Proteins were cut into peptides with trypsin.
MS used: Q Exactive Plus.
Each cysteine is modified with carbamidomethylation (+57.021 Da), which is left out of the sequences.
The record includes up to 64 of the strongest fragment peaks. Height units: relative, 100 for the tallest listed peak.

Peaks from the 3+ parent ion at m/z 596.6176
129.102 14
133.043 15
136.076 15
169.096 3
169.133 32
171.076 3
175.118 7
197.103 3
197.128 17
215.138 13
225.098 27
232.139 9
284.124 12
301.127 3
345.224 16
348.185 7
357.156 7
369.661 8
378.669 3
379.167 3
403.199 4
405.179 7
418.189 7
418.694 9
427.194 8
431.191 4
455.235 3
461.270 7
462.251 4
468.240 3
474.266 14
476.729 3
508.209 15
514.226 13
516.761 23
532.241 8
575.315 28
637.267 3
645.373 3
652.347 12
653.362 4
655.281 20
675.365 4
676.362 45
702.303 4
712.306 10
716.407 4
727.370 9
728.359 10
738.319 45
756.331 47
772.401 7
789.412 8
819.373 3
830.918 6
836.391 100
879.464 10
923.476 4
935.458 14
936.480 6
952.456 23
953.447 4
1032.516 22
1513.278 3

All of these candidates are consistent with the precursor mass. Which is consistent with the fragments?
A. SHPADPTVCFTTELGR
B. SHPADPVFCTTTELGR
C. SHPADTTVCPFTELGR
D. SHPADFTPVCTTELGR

Selected: D, SHPADFTPVCTTELGR.

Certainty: confident
Assignments: 133.04 imm(C(cam)); 169.10 internal-PA; 169.13 internal-PV-28; 175.12 y1; 197.10 a2; 197.13 internal-PV; 225.10 b2; 232.14 y2; 284.12 internal-PAD; 345.22 y3; 357.16 internal-PVC; 369.66 b7-18^2+; 378.67 b7^2+; 418.19 b8-18^2+; 418.69 y7^2+; 427.19 b8^2+; 431.19 internal-PADF; 474.27 y4; 476.73 b9^2+; 508.21 b5; 516.76 y9^2+; 532.24 internal-PADFT; 575.32 y5; 637.27 b6-18; 655.28 b6; 676.36 y6; 738.32 b7-18; 756.33 b7; 819.37 y7-17; 836.39 y7; 935.46 y8; 952.46 b9; 1032.52 y9